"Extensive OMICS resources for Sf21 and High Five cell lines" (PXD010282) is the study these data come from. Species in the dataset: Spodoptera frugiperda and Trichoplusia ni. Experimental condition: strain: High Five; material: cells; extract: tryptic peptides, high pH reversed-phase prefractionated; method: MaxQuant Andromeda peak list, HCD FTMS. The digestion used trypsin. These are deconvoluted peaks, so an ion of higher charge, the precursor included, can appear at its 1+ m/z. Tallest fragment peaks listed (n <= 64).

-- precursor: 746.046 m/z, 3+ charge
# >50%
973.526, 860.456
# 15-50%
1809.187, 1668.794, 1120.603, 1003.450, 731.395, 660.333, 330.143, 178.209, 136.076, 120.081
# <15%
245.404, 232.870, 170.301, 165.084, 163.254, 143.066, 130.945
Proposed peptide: SNQVNAPEYIFLISDLAGER
Certainty: 90%
Monoisotopic mass: 2235.1172 Da
Matched intensity: 64%
Peak labels: y6 660.333; y8 860.456; y9 973.526; y10 1120.603; b3 330.143; b9 1003.450; imm(F) 120.081; imm(Y) 136.076